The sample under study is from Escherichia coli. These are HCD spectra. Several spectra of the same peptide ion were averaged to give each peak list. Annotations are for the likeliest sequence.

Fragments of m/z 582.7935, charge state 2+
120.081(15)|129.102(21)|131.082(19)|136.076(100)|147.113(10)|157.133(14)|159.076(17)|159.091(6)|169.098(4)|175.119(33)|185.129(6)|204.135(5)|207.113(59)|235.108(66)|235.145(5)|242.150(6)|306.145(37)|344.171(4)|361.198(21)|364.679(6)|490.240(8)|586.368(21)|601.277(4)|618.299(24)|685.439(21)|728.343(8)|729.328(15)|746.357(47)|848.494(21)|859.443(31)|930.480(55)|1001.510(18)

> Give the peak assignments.
* 175.119 = y(1) +R
* 361.198 = y(2) +W
* 490.240 = y(3) +E
* 618.299 = y(4) +Q
* 746.357 = y(5) +Q
* 859.443 = y(6) +L
* 930.480 = y(7) +A
* 1001.510 = y(8) +A
* 235.108 = b(2) +YA
* 306.145 = b(3) +A
* 344.171 = y(2)-NH3
* 601.277 = y(4)-NH3
* 728.343 = y(5)-H2O
* 729.328 = y(5)-NH3
* 364.679 = y(5)-H2O^2+
* 207.113 = a(2)
* 157.133 = AL-CO internal
* 185.129 = AL internal
* 242.150 = LQ internal
* 136.076 = imm(Y)
* 159.091 = imm(W)

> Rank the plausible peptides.
1. YAALQQEWR 0.99

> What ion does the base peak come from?
That's imm(Y) at m/z 136.076, in other words the immonium ion of tyrosine.

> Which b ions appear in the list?
b2 and b3.

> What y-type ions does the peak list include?
y1, y2, y3, y4, y5, y6, y7 and y8.